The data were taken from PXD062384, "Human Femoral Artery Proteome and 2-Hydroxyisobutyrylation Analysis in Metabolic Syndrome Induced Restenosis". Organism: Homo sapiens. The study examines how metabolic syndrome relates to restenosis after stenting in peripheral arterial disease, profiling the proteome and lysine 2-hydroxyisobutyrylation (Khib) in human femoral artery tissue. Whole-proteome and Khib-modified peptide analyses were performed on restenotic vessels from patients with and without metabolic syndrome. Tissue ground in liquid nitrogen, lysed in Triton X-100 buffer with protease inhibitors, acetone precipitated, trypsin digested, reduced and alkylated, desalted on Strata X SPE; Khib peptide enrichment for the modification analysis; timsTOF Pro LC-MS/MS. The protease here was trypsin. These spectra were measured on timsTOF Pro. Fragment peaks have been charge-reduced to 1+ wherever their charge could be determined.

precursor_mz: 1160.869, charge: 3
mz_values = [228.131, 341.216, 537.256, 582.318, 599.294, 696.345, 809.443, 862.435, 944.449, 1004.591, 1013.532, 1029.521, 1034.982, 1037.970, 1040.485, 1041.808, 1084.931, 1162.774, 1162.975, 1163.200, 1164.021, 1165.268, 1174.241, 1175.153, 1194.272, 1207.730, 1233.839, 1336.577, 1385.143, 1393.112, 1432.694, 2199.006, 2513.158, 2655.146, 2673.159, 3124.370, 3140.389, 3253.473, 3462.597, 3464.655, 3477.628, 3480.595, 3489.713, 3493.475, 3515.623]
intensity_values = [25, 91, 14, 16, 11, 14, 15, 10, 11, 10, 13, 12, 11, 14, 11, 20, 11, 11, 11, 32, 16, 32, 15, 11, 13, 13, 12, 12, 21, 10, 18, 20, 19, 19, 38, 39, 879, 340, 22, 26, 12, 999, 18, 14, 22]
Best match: NILPEEIC(cam)NAEEDDDSNLEHLHLENNYIK
How sure: fairly high
Other possibilities: none close
Molecular formula: C147H226N40O56S
Explained intensity: 81%
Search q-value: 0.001
Measured neutral mass: 3479.585 Da
Order taken from the database: N1-I2, P4-E6, C8-A10, S16-K29
Matched peaks:
- b2, 228.131
- b3, 341.216
- b6, 696.345
- b7, 809.443
- y14²⁺, 862.435
- y17²⁺, 1034.982
- y19²⁺, 1164.021
- y22²⁺, 1336.577
- y23²⁺, 1393.112
- y22-NH3, 2655.146
- y26, 3140.389
- y27, 3253.473
- precursor, 3480.595